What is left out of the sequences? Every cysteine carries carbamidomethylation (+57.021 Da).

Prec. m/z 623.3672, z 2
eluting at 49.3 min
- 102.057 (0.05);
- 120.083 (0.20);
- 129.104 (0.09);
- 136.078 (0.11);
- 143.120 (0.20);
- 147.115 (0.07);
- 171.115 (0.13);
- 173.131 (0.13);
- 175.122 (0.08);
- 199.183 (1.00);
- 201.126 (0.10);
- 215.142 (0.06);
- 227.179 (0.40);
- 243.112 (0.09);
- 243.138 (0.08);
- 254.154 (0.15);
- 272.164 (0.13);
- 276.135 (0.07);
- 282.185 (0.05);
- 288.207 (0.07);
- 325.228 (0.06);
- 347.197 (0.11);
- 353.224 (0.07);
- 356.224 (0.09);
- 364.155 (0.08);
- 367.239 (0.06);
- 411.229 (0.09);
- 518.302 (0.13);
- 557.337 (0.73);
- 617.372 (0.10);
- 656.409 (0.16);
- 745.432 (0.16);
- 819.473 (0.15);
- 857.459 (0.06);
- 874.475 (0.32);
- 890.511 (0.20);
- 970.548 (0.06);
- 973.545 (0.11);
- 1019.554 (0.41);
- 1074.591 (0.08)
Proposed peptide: LIEAYVPIAEK (high)
Calculated mass: 1244.7016 Da; Share of listed intensity explained: 61%; Cleavages seen: 7 of 10; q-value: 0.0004; From protein: Glycosyltransferase family 4 protein (CNY62_02900, A0A1D2KXV3); Location: 225-235; Protein's organism: Brochothrix thermosphacta; Neutral mass: 1244.720 Da
Peak assignments:
147.115,y1+
347.197,y3+
557.337,y5+
656.409,y6+
819.473,y7+
890.511,y8+
1019.554,y9+
227.179,b2+
356.224,b3+
129.104,y1-H2O+
199.183,a2+
215.142,int IE-CO
243.138,int IE
282.185,int PIA
364.155,int EAY
411.229,int PIAE
102.057,immonium E
136.078,immonium Y
Looks chimeric with: GLTVEQVTELR, 2+, precursor 622.85. Ions: b2+ 171.115, y1+ 175.122, b3+ 272.164, y2+ 288.207, y4+ 518.302, y5+ 617.372, y6+ 745.432, y7+ 874.475, y8+ 973.545, y9+ 1074.591

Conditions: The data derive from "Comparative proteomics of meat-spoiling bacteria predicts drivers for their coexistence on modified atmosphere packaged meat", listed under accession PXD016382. The proteins were cleaved with trypsin. Instrument: Q Exactive HF-X, HCD.